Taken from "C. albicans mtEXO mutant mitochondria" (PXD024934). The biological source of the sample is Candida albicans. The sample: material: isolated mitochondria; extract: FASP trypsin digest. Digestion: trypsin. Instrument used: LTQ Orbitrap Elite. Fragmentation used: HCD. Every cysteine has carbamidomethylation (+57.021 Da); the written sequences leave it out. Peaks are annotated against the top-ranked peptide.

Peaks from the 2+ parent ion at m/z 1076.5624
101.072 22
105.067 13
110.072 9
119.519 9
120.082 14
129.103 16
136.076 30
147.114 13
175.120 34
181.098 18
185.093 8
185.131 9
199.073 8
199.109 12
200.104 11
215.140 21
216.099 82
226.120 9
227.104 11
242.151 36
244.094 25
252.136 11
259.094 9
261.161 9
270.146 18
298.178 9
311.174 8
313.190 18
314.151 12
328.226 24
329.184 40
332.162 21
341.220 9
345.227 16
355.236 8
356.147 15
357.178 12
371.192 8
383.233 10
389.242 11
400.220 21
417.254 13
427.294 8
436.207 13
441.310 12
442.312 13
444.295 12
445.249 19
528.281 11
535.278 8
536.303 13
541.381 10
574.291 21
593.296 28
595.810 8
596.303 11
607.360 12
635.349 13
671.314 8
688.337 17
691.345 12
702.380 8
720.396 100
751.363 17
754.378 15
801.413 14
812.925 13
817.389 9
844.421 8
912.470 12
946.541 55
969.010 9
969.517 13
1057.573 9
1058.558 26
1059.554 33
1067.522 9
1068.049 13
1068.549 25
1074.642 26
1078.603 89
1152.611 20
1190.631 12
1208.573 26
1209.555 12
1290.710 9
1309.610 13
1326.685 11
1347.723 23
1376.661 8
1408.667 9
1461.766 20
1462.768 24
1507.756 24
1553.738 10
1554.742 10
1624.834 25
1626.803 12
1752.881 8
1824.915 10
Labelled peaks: 101.072 immonium Q, 136.076 immonium Y, 175.120 y1, 199.073 b2-NH3, 216.099 b2, 311.174 b3-H2O, 313.190 internal QLA, 329.184 b3, 345.227 y3, 400.220 b4, 444.295 y4, 528.281 b5, 607.360 y5, 691.345 b6, 812.925 y14^2+, 912.470 y16^2+, 946.541 y8, 969.010 y17^2+, 969.517 y17^2+ iso1, 1068.049 precursor-NH3^2+, 1068.549 precursor-NH3^2+ iso1, 1074.642 y9, 1290.710 y11, 1347.723 y12, 1461.766 y13, 1462.768 y13 iso1, 1624.834 y14, 1752.881 y15
Interpretation: SQLAQYNGTDKPELYVGIR, confident, 99%
Mods: none
Chemical formula: C95H150N26O31
Monoisotopic mass: 2151.0960 Da
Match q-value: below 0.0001
Protein match: Cytochrome b5 heme-binding domain-containing protein (ECS2, A0A1D8PHE5)
Residues: 30-48
Protein's organism: Candida albicans
Observed mass: 2151.110 Da
Residues the ladder does not order: S1-Q2, T9-D10, P12-L14, G17-I18